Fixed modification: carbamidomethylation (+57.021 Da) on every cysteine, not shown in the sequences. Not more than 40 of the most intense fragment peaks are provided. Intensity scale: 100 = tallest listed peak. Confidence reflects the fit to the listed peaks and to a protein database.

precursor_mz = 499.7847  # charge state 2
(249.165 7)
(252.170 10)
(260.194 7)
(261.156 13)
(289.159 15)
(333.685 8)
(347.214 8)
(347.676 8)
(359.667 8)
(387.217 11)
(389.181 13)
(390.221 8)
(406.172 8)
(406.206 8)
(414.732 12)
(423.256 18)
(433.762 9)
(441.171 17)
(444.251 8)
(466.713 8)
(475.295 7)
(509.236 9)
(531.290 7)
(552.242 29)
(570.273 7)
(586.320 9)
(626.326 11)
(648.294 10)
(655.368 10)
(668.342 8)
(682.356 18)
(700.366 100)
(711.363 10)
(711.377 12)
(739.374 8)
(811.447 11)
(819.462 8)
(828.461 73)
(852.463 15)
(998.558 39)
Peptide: GLKNYYLK
Probability: 99%
Mods: none
Molecular formula: C48H75N11O12
Explained intensity: 52%
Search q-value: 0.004
Peak labels:
- 260.194: y(2)
- 423.256: y(3)
- 586.320: y(4)
- 700.366: y(5)
- 828.461: y(6)
- 414.732: y(6)^2+
- 739.374: b(6)
- 852.463: b(7)
- 811.447: y(6)-17
- 711.377: a(6)
- 998.558: p
- 406.206: int KNY

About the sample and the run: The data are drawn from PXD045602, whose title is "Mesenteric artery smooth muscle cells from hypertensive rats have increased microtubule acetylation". The origin of the sample is Rattus norvegicus. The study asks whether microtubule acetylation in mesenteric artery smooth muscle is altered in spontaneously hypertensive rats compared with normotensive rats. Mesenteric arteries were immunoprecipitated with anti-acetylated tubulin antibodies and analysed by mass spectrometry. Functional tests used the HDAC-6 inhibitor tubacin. Conditions of this sample: material: mesenteric artery; extract: anti-acetylated tubulin immunoprecipitation, trypsin and Glu-C digest. enzyme=trypsin. Acquisition was done on timsTOF Pro. Fragments with a clear isotope pattern were recalculated as singly charged ions.